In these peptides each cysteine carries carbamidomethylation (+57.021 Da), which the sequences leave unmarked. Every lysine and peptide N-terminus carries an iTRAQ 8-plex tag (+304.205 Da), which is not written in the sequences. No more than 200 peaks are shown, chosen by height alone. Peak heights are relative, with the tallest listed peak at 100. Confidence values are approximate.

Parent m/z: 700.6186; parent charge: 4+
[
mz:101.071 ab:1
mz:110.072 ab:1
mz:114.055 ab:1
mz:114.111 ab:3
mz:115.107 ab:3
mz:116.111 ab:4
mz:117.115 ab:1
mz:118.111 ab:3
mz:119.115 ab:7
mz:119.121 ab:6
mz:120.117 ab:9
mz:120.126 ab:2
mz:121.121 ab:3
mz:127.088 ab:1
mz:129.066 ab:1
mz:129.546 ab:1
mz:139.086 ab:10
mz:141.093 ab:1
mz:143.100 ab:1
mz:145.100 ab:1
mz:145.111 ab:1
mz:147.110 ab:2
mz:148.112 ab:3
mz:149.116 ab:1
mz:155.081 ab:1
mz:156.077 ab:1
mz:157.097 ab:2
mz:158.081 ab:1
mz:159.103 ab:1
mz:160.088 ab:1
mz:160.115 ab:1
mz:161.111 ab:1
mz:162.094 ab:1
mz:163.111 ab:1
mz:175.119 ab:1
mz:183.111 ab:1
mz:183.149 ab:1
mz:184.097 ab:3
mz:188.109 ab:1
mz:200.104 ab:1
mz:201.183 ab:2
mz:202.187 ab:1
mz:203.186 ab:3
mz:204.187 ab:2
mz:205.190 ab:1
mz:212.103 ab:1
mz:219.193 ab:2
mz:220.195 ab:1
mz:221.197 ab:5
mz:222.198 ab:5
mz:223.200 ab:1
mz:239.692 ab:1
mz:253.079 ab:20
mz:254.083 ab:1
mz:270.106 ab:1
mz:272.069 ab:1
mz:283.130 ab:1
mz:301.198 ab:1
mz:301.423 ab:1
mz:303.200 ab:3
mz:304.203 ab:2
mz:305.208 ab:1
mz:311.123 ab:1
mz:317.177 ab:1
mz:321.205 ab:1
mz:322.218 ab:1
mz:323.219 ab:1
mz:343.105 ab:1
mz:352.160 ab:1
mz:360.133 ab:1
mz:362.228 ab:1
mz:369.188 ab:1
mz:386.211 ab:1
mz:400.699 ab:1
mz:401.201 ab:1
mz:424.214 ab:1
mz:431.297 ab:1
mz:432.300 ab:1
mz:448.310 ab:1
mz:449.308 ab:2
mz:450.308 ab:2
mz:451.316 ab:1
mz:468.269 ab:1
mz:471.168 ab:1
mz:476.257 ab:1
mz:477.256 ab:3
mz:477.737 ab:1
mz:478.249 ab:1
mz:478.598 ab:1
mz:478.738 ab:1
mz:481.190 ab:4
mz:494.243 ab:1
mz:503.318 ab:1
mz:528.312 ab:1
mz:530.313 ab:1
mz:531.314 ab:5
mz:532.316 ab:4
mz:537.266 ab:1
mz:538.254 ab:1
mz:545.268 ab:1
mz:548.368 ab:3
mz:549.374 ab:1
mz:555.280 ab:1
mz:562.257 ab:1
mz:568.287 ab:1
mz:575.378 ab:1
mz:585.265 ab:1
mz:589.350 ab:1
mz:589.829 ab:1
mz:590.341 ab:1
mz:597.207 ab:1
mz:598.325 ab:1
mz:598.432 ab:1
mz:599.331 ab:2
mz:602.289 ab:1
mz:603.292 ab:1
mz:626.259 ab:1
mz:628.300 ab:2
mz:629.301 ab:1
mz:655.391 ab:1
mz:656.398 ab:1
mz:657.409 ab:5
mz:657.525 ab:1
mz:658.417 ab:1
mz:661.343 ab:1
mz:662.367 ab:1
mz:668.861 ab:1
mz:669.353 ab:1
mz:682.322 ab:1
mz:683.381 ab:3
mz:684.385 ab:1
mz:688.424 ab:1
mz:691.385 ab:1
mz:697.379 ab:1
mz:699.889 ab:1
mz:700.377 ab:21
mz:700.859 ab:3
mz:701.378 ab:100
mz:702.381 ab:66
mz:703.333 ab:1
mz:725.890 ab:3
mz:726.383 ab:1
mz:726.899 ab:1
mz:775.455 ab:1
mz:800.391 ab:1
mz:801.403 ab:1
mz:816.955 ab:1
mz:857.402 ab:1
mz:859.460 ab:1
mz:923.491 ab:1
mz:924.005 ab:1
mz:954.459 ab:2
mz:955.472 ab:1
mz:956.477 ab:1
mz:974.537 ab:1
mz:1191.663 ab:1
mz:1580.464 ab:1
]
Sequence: GDPGKDGSAGPIGQPGPTGPSGER
How sure: highly likely
Molecular formula: C104[13C]14H191N35[15N]2O41
Calculated mass: 2798.4409 Da
Precursor error: +1.6 ppm
Backbone bonds with an ion: 13 of 23
Observed mass: 2798.445 Da
Stretches of unproven order: P3-D6, G7-A9, P11-G13, P20-E23
Assignments: reporter ion = 120.12 | reporter ion = 119.12 | reporter ion = 119.12 | reporter ion = 116.11 | b2 = 477.26 | b10 2+ = 725.89 | reporter ion = 118.11 | reporter ion = 114.11 | reporter ion = 121.12 | reporter ion = 115.11 | y10 = 954.46 | y10 2+ = 477.74 | y9 = 857.40 | y1 = 175.12 | reporter ion = 117.12 | y8 = 800.39 | y6 = 602.29 | y8 2+ = 400.70 | b14 2+ = 923.49 | y5 = 545.27 | y7 = 703.33 | y8 2+ isotope = 401.20 | b1 = 362.23 | y6-NH3 = 585.27 | b13 2+ = 859.46 | imm(Q) = 101.07 | b6 2+ = 589.83 | b9 2+ = 697.38 | y6 isotope = 603.29

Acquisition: This sample is of Penaeus vannamei origin. Sample conditions: material: hepatopancreas; treatment: white spot syndrome virus infection; time: 12 h post infection. Digestion was done with trypsin. Instrument = Q Exactive HF.